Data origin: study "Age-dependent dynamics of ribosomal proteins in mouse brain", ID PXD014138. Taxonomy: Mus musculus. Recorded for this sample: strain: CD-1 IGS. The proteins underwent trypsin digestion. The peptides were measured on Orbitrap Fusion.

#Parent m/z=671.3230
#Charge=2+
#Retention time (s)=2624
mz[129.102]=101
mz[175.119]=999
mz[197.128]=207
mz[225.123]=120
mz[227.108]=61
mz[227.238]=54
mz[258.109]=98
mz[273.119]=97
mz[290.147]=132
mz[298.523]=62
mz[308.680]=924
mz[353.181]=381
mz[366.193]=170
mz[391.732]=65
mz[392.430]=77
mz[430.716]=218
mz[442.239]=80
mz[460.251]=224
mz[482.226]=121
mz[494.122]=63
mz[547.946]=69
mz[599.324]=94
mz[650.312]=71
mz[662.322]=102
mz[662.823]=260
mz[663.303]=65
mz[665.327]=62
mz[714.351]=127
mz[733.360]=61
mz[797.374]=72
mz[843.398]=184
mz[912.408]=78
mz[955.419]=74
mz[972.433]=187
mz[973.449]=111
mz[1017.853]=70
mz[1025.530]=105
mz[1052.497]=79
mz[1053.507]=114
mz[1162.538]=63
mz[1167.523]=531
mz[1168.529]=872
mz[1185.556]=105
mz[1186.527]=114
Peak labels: 175.12 is y1; 290.15 is y2; 460.25 is y4; 308.68 is y5(2+); 366.19 is y6(2+); 430.72 is y7(2+); 225.12 is b2; 353.18 is b3; 482.23 is b4; 1052.50 is b9; 1167.52 is b10; 273.12 is y2-NH3; 442.24 is y4-H2O; 599.32 is y5-NH3; 714.35 is y6-NH3; 843.40 is y7-NH3; 972.43 is y8-NH3; 197.13 is a2; 662.32 is precursor-H2O(2+); 662.82 is precursor-NH3(2+); 258.11 is internal QE
Match: [-17.0265]-QLQEEDRGIDR
How sure: 99%
Chemical formula: C54H88N18O22
Calculated mass: 1340.6321 Da
Precursor error: -0.5 ppm
Intensity explained: 67%
Backbone bonds with an ion: 8 of 10
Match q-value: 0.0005
Measured neutral mass: 1340.631 Da